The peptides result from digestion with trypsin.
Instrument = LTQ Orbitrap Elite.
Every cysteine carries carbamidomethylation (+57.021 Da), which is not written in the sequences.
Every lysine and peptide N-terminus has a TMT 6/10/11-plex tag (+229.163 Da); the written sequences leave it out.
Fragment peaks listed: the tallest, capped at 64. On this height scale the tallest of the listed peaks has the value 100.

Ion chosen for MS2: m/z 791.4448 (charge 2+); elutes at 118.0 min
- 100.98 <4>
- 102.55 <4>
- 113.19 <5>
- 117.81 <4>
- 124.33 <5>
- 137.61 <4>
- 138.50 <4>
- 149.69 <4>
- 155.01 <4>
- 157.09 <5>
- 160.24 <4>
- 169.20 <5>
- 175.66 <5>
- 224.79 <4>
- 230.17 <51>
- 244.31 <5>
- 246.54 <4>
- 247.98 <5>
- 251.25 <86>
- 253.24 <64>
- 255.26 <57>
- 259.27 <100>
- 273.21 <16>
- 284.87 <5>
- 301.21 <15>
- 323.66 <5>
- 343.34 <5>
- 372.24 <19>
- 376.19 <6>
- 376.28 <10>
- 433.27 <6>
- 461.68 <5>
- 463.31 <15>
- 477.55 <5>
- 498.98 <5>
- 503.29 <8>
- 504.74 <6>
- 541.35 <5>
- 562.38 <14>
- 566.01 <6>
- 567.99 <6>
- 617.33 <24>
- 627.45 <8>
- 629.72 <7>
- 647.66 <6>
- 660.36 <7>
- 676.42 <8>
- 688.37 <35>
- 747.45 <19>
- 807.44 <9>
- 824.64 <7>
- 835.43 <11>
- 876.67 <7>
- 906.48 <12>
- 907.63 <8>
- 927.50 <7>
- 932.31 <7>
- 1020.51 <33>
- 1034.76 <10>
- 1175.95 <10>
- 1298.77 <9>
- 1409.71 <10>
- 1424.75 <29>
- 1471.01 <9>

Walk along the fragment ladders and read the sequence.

Precursor at m/z 791.4448 and 2+, hence neutral mass 1580.875 Da.

y series | from C-terminus | start H2O + H+ (19.018):
y1 376.28: +357.26 = K(+229.16)
y2 463.31: +87.03 = S
y3 562.38: +99.07 = V
y4 676.42: +114.04 = N
y5 747.45: +71.03 = A
Delta mass, final y ion to intact peptide (MH+): 834.43 = a gap, not read here

b ions in order from the N-terminus, measured from a proton (1.007):
b1 301.21: +300.20 = A with the terminal +229.16
b2 372.24: +71.03 = A
b3 503.29: +131.05 = M
b4 617.33: +114.04 = N
b5 688.37: +71.04 = A
b6 835.43: +147.06 = F
b7 906.48: +71.05 = A
b8 1020.51: +114.03 = N
Subtracting water and the last b ion from MH+: 543.36 = a gap, not read here

This spectrum was matched to AAMNAFANVSK, which has a computed mass of 1580.875 Da.

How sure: confident, 99%
Labelled peaks: 230.17 [whole tag] | 273.21 [a1] | 301.21 [b1] | 372.24 [b2] | 376.28 [y1] | 463.31 [y2] | 503.29 [b3] | 562.38 [y3] | 617.33 [b4] | 676.42 [y4] | 688.37 [b5] | 747.45 [y5] | 807.44 [a6] | 835.43 [b6] | 906.48 [b7] | 1020.51 [b8]